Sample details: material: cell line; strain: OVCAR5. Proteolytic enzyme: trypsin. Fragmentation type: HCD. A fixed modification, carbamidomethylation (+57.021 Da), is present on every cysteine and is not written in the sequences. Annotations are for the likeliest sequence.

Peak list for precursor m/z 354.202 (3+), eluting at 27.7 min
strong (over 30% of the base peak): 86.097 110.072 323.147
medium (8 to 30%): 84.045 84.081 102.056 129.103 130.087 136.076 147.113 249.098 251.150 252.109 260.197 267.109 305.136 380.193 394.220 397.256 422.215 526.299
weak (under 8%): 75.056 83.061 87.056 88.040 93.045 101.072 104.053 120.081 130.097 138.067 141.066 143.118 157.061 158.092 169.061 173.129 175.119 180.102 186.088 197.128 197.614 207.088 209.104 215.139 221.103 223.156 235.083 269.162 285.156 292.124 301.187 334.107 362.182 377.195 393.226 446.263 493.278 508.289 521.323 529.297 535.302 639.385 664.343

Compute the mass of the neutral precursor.
With 1.00728 as the proton mass, (m/z − 1.00728) × 3 = 1059.584 Da.

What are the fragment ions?
imm E-H2O: 84.05
imm K-NH3: 84.08
imm L/I: 86.10
imm N: 87.06
imm E: 102.06
imm H: 110.07
y1-H2O: 129.10
y1-NH3: 130.09
y1: 147.11
int. NA-CO: 158.09
int. NA: 186.09
int. HL-CO: 223.16
b2-NH3: 235.08
int. EH-H2O: 249.10
int. HL: 251.15
b2: 252.11
y2: 260.20
int. EH: 267.11
int. NAV: 285.16
b3-H2O: 305.14
b3: 323.15
int. IEH-H2O: 362.18
int. IEH: 380.19
a4: 394.22
y3: 397.26
b4: 422.22
int. IEHL: 493.28
y4-H2O: 508.29
y4: 526.30
b5: 535.30
y5: 639.39
b6: 664.34

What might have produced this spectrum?
HNAVIEHLK
Confidence in the match: 0.90

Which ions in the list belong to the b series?
b2, b3, b4, b5 and b6.